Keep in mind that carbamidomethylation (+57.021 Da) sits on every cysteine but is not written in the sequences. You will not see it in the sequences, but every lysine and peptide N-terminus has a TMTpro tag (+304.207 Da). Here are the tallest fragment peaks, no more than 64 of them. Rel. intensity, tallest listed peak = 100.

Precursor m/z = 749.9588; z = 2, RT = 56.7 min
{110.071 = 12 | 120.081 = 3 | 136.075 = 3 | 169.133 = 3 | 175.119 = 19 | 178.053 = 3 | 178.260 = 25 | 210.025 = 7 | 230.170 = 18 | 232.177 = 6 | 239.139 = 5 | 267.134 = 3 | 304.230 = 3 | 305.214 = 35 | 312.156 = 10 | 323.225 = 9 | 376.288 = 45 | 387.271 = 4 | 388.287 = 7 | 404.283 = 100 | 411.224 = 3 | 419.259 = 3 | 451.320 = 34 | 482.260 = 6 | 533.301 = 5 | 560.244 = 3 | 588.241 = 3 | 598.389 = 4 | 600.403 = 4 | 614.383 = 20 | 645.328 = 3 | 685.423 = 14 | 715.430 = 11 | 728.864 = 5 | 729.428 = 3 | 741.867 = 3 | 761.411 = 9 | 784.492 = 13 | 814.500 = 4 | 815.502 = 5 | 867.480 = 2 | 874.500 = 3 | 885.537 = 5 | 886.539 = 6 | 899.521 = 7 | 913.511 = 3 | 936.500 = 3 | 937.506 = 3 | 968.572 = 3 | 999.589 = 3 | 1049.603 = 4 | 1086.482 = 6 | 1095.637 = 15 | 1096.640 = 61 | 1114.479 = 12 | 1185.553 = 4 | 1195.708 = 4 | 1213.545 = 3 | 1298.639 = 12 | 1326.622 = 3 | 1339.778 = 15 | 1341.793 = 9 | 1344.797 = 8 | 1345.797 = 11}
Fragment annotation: imm. Y at 136.075 | whole tag at 305.214 | internal PVD at 312.156 | a1 at 376.288 | b1 at 404.283 | internal PVDV at 411.224 | y1 at 451.320 | internal PVDVA at 482.260 | b3 at 600.403 | y2 at 614.383 | internal PVDVAY at 645.328 | y3 at 685.423 | b4 at 715.430 | y4 at 784.492 | b5 at 814.500 | b6 at 885.537 | y5 at 899.521 | y7 at 1095.637
Sequences that fit:
1) VPVDVAYK, probability 99%
Formula: C58[13C]14H117N11[15N]4O18; Monoisotopic mass: 1497.9052 Da; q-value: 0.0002; Organism: Mus musculus; Order not fixed by the main ion series: P2-V3

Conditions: The biological material was derived from Mus musculus. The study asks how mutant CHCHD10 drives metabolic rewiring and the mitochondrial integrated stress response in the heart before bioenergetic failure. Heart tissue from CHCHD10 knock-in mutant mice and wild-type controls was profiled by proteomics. The sample: material: heart. Proteins were proteolysed with trypsin. Note that the data were acquired on Orbitrap Fusion Lumos with HCD fragmentation.